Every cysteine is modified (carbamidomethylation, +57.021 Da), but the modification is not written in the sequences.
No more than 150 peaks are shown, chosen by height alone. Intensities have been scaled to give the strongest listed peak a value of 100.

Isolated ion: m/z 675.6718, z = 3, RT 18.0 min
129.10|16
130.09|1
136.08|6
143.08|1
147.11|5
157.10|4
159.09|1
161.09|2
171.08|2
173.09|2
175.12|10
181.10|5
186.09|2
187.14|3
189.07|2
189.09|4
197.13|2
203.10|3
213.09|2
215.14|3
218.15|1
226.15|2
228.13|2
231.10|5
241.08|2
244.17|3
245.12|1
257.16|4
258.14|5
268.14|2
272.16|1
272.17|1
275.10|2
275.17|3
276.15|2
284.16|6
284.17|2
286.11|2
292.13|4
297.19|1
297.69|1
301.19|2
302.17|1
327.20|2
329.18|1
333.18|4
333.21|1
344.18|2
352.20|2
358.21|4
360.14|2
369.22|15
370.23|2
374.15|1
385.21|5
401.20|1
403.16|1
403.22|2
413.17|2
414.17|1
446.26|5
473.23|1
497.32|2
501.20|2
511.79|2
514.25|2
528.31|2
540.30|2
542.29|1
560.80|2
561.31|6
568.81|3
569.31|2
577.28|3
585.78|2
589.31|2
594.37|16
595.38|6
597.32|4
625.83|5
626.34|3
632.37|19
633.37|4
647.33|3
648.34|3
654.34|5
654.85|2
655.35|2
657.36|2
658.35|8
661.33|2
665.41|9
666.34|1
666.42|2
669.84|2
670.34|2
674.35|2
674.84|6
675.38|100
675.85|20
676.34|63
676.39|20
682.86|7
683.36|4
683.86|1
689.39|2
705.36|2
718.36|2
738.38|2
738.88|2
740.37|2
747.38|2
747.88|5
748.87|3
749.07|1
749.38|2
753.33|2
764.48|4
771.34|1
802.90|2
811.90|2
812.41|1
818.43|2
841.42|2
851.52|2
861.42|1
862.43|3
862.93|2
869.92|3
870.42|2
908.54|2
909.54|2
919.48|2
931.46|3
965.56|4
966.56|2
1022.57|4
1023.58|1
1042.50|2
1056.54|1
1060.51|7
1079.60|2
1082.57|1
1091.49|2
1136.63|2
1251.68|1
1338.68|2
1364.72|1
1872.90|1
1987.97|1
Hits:
* STLTEEGGGGGGGGGSVAPKPPR	99%
Mass error: +0.6 ppm | Bonds covered: 21 of 22 | Protein: Zinc finger protein 384 (ZNF384, Q8TF68) | Residues: 170-192 | Species: Homo sapiens | Precursor neutral mass: 2023.994 Da | Residues whose order the peaks leave open: S1-T2
Assigned peaks: 161.09 = a2, 171.08 = b2-H2O, 175.12 = y1, 187.14 = int. TL-CO, 189.09 = b2, 197.13 = int. TL-H2O, 203.10 = int. TE-CO, 213.09 = int. TE-H2O, 215.14 = int. TL, 226.15 = int. PK, 231.10 = int. TE, 258.14 = int. SVA, 272.17 = y2, 284.16 = b3-H2O, 297.19 = int. APK, 297.69 = y5 2+, 302.17 = b3, 333.21 = y6 2+, 344.18 = int. LTE, 352.20 = y3-NH3, 360.14 = int. TEE, 369.22 = y3, 370.23 = y3 isotope, 385.21 = b4-H2O, 403.22 = b4, 446.26 = y9-NH3 2+, 473.23 = int. LTEE, 497.32 = y4, 511.79 = y11 2+, 514.25 = b5-H2O, 540.30 = y12 2+, 568.81 = y13 2+, 569.31 = y13 2+ isotope, 594.37 = y5, 595.38 = y5 isotope, 597.32 = y14 2+, 625.83 = y15 2+, 626.34 = y15 2+ isotope, 654.34 = y16 2+, 654.85 = y16 2+ isotope, 655.35 = y16 2+ 2nd isotope, 665.41 = y6, 666.42 = y6 isotope, 682.86 = y17 2+, 683.36 = y17 2+ isotope, 683.86 = y17 2+ 2nd isotope, 738.38 = y18-H2O 2+, 738.88 = y18-H2O 2+ isotope, 747.38 = y18 2+, 764.48 = y7, 802.90 = y19-H2O 2+, 811.90 = y19 2+, 812.41 = y19 2+ isotope, 851.52 = y8, 862.43 = y20 2+, 862.93 = y20 2+ isotope, 908.54 = y9, 909.54 = y9 isotope, 965.56 = y10, 966.56 = y10 isotope, 1022.57 = y11, 1023.58 = y11 isotope, 1079.60 = y12, 1136.63 = y13, 1364.72 = y17

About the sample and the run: Sample: Homo sapiens. Conditions of this sample: clinical group: histologically normal; time: adult; material: monocytes; extract: basic reversed-phase peptide fractionation; method: basic reversed-phase fractionation, LTQ Orbitrap Elite; fraction: 15. Fragmented by HCD.